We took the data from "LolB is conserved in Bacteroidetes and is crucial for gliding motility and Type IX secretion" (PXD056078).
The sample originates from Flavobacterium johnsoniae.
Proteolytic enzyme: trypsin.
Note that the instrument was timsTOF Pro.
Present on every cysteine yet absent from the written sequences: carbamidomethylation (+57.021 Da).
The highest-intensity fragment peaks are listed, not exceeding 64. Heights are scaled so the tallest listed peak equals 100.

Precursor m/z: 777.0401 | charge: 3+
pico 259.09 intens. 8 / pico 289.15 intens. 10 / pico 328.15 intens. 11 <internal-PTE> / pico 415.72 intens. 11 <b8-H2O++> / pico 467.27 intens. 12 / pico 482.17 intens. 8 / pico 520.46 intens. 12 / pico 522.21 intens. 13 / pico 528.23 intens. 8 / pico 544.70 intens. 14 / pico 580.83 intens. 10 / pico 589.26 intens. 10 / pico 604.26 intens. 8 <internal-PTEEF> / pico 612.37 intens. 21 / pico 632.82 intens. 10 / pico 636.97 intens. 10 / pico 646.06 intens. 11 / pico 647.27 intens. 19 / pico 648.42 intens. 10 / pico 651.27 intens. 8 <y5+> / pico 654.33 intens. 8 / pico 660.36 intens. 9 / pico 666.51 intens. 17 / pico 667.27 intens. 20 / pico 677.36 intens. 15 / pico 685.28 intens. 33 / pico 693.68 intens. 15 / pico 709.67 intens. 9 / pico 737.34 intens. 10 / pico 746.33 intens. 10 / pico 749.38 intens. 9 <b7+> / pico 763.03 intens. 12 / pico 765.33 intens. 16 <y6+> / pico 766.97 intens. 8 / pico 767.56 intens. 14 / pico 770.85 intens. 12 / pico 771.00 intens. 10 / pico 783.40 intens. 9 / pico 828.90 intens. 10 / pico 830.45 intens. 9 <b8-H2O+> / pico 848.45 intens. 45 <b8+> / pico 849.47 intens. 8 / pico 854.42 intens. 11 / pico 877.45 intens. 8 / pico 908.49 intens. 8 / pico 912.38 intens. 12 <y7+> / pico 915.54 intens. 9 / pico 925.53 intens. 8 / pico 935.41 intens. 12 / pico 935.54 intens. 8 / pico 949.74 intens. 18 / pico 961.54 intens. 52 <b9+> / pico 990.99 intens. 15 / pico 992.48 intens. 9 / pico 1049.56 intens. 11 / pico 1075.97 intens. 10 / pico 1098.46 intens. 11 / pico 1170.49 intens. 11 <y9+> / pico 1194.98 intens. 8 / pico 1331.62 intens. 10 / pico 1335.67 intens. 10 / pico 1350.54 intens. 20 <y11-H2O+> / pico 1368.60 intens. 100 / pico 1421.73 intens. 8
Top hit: SYVKPSSVLPTEEFNETDMR (confidence 0.90)
PTMs: none
Molecular formula: C101H157N25O36S
Calculated monoisotopic mass: 2328.0944 Da
Explained intensity: 23%
Cleavages seen: 7 of 19
Species: Flavobacterium johnsoniae
Neutral mass: 2328.098 Da
Residues the ladder does not order: S1-S7, P10-T11, E16-R20